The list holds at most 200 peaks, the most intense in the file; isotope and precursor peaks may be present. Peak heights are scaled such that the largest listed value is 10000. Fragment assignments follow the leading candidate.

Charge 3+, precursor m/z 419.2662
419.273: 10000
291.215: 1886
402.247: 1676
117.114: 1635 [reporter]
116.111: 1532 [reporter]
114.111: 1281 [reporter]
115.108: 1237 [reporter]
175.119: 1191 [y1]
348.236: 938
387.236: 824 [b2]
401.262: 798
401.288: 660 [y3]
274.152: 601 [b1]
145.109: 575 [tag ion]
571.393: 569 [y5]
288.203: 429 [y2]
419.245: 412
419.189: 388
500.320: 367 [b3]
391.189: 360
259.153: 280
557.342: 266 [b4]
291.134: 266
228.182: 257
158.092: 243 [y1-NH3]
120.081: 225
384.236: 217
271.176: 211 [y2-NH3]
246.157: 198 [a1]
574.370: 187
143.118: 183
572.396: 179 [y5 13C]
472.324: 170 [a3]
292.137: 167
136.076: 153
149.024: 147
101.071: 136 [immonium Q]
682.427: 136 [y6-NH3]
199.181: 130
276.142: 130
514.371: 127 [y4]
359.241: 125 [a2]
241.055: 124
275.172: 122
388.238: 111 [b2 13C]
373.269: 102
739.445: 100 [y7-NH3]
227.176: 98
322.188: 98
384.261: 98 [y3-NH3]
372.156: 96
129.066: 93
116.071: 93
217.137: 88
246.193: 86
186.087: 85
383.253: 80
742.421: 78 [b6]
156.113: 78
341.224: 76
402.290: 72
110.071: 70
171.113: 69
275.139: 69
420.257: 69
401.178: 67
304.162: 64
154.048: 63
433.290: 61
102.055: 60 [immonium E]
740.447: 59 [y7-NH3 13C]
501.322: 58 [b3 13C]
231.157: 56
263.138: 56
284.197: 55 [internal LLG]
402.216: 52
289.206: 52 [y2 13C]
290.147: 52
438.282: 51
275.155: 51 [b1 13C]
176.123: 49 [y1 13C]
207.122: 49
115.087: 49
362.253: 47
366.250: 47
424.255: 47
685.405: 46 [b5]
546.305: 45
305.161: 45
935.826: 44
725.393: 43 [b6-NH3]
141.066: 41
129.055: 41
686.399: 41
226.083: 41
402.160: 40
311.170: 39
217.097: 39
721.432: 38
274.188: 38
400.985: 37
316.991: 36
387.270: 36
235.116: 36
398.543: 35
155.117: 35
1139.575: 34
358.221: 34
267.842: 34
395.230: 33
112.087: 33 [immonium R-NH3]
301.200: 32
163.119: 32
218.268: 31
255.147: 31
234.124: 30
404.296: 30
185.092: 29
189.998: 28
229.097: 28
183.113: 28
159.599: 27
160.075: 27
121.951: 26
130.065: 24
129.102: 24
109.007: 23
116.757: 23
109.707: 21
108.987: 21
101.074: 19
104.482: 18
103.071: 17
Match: (+144.10)-ELLGQGLLLR, probability 99%
Share of listed intensity explained: 38% | Backbone bonds with an ion: 9 of 9 | Protein's organism: Mus musculus | Precursor neutral mass: 1254.777 Da | Order not fixed by the main ion series: none

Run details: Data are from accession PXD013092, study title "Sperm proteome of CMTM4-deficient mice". Biological source: Mus musculus. Experimental condition: material: sperm; itraq mix: Cmtm4 knockout and wild type. Proteins were subjected to digestion with trypsin. Measurements were performed with Q Exactive as the instrument.